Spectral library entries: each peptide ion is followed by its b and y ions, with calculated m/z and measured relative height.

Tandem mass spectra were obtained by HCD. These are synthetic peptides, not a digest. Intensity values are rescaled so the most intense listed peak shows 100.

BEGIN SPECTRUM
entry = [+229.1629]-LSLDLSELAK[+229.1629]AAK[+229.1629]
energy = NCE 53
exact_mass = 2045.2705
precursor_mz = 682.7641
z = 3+
m/z,I(rel),ion
343.25,70,b1
376.28,45,y1
430.29,56,b2
438.31,3,y4++
447.31,32,y2
473.83,2,y5++
518.35,34,y3
530.37,2,y6++
543.37,16,b3
638.41,2,y8++
658.40,100,b4
771.48,15,b5
858.51,13,b6
875.61,3,y4
987.56,14,b7
1100.64,6,b8
1171.68,2,b9
END SPECTRUM

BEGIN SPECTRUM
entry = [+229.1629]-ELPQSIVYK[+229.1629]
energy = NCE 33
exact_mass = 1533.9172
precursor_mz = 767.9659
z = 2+
m/z,I(rel),ion
359.21,80,b1
376.28,28,y1
472.30,92,b2
532.32,7,y7++
539.34,40,y2
569.35,5,b3
588.86,6,y8++
638.41,36,y3
697.41,13,b4
751.49,13,y4
784.44,17,b5
838.52,21,y5
897.52,17,b6
966.58,7,y6
996.59,19,b7
1063.63,100,y7
1159.66,8,b8
1176.72,20,y8
END SPECTRUM

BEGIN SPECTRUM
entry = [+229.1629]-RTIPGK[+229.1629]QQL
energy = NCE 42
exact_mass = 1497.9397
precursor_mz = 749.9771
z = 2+
m/z,I(rel),ion
386.27,44,b1
487.32,21,b2
556.37,30,b6++
600.40,33,b3
620.40,26,b7++
684.43,26,b8++
754.48,13,b5
802.50,14,y5
899.55,100,y6
1012.64,14,y7
1113.68,9,y8
END SPECTRUM

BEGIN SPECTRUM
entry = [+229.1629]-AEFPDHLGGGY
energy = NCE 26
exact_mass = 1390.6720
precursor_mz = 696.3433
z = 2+
m/z,I(rel),ion
182.08,2,y1
239.10,1,y2
296.12,2,y3
301.21,2,b1
353.15,3,y4
430.25,6,b2
463.73,100,b6++
466.23,14,y5
520.27,44,b7++
548.78,38,b8++
577.30,35,b9++
603.29,11,y6
605.81,34,b10++
674.37,1,b4
718.32,1,y7
789.40,50,b5
815.37,7,y8
926.46,33,b6
962.44,4,y9
1039.54,4,b7
END SPECTRUM

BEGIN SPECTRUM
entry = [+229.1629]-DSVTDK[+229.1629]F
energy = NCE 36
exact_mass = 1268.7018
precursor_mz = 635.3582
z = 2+
m/z,I(rel),ion
166.09,3,y1
345.20,39,b1
432.23,31,b2
523.34,87,y2
531.30,30,b3
552.82,17,b6++
632.35,19,b4
638.37,15,y3
739.42,31,y4
747.37,100,b5
838.49,12,y5
925.52,37,y6
END SPECTRUM

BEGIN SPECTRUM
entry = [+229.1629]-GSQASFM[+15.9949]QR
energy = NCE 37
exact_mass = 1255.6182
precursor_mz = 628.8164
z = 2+
m/z,I(rel),ion
175.12,77,y1
287.19,15,b1
303.18,31,y2
374.22,15,b2
502.28,31,b3
573.32,54,b4
660.35,100,b5
807.42,77,b6
954.46,15,b7
END SPECTRUM

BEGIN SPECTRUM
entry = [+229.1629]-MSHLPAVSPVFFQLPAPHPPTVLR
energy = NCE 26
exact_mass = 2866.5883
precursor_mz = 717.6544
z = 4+
m/z,I(rel),ion
175.12,2,y1
293.15,18,b3++
349.70,30,b4++
398.22,7,b5++
433.74,39,b6++
458.77,7,y8++
483.28,32,b7++
526.79,30,b8++
542.82,18,y10++
575.32,2,b9++
585.30,34,b3
599.36,9,y11++
606.01,20,y16+++
624.85,11,b10++
635.02,7,y17+++
663.39,7,y12++
682.42,23,y6
698.39,100,b4
724.08,55,y20+++
736.92,14,y13++
761.77,5,y21+++
771.92,7,b12++
810.46,30,y14++
835.95,11,b13++
859.99,7,y15++
892.49,5,b14++
908.52,61,y16++
916.54,7,y8
952.03,36,y17++
965.54,7,b7
1001.57,16,y18++
1037.09,7,y19++
1052.58,7,b8
1084.63,23,y10
1085.61,30,y20++
END SPECTRUM

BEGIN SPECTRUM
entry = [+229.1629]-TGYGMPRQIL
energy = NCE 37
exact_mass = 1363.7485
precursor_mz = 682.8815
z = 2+
m/z,I(rel),ion
132.10,8,y1
245.19,7,y2
331.22,26,b1
373.24,2,y3
388.24,16,b2
489.27,28,y8++
496.76,61,b7++
529.35,2,y4
551.30,15,b3
560.79,30,b8++
608.32,47,b4
617.33,24,b9++
739.36,100,b5
757.44,5,y6
814.46,15,y7
836.42,3,b6
977.52,7,y8
992.52,3,b7
1034.55,27,y9
END SPECTRUM

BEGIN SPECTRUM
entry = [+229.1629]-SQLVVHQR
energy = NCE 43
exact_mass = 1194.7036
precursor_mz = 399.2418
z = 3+
m/z,I(rel),ion
175.12,65,y1
220.62,9,y3++
303.18,23,y2
317.20,33,b1
440.24,23,y3
445.26,100,b2
539.30,26,y4
558.34,41,b3
638.37,7,y5
657.41,8,b4
END SPECTRUM

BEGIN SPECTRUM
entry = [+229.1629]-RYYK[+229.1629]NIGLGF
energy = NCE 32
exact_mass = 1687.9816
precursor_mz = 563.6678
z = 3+
m/z,I(rel),ion
166.09,44,y1
193.64,7,b1++
223.11,44,y2
275.17,2,b2++
336.19,3,y3
489.30,4,y7++
506.30,3,y5
535.33,9,b4++
592.35,21,b5++
648.90,17,b6++
677.41,100,b7++
733.95,46,b8++
762.46,43,b9++
1140.66,3,y8
END SPECTRUM